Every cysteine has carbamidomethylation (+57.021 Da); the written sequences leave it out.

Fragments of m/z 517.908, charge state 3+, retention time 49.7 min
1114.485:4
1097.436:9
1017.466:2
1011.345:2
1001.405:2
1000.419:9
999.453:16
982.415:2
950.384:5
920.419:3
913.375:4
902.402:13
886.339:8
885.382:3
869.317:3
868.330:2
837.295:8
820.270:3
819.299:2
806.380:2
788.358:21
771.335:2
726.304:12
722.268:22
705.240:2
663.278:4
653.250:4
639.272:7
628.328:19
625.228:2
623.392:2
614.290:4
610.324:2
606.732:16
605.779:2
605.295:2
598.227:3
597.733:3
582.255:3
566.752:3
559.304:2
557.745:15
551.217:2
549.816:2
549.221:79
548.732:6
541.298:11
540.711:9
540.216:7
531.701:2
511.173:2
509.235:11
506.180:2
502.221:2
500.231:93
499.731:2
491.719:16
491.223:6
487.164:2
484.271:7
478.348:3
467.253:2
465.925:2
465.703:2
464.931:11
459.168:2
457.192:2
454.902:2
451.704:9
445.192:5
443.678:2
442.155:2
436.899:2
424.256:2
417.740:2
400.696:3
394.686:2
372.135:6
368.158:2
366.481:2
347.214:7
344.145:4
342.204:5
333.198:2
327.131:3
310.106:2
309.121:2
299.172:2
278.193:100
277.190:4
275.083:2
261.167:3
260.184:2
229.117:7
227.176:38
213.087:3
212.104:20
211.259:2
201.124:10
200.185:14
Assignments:
| m/z | ion |
|---|---|
| 201.124 | internal-ID-28 |
| 212.104 | internal-PN |
| 213.087 | internal-DP |
| 227.176 | b(2) |
| 229.117 | internal-ID |
| 260.184 | y(2)-18 |
| 261.167 | y(2)-17 |
| 275.083 | internal-NC |
| 278.193 | y(2) |
| 327.131 | internal-DPN |
| 342.204 | internal-LID |
| 347.214 | y(3)-98 |
| 372.135 | internal-PNC |
| 394.686 | y(7)-98^2+ |
| 442.155 | internal-CSGH |
| 443.678 | y(7)^2+ |
| 445.192 | y(3) |
| 451.704 | y(8)-98^2+ |
| 459.168 | internal-PNCS |
| 484.271 | y(4)-98 |
| 487.164 | internal-DPNC |
| 500.231 | y(9)-98^2+ |
| 540.216 | y(9)-18^2+ |
| 540.711 | y(9)-17^2+ |
| 541.298 | y(5)-98 |
| 549.221 | y(9)^2+ |
| 557.745 | y(10)-98^2+ |
| 582.255 | y(4) |
| 597.733 | y(10)-18^2+ |
| 598.227 | y(10)-17^2+ |
| 606.732 | y(10)^2+ |
| 614.290 | y(11)-98^2+ |
| 628.328 | y(6)-98 |
| 639.272 | y(5) |
| 653.250 | internal-PNCSGH |
| 663.278 | y(11)^2+ |
| 726.304 | y(6) |
| 788.358 | y(7)-98 |
| 868.330 | y(7)-18 |
| 869.317 | y(7)-17 |
| 886.339 | y(7) |
| 902.402 | y(8)-98 |
| 999.453 | y(9)-98 |
| 1097.436 | y(9) |
| 1114.485 | y(10)-98 |
Candidates, best first:
- LLIDPNCSGHS(ph)PR(+6) (99%)
Modified residues: phosphorylation on S11 and a heavy SILAC label on R13
Molecular formula: C55[13C]6H101N20O23PS
Calculated mass: 1550.7008 Da
Explained intensity: 75%
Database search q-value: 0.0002
Precursor neutral mass: 1550.702 Da
Stretches of unproven order: P5-N6, P12-R13

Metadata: The origin of the sample is Homo sapiens. Sample details: strain: Jurkat (CD22BBz CAR clone) co-incubated with NALM6; material: cells; time: 15 min co-incubation; extract: phosphopeptides (TiO2 and Fe-NTA enrichment); fraction: high pH fraction 6. Protease: trypsin. Instrument used: Q Exactive HF-X. Fragmentation used: HCD.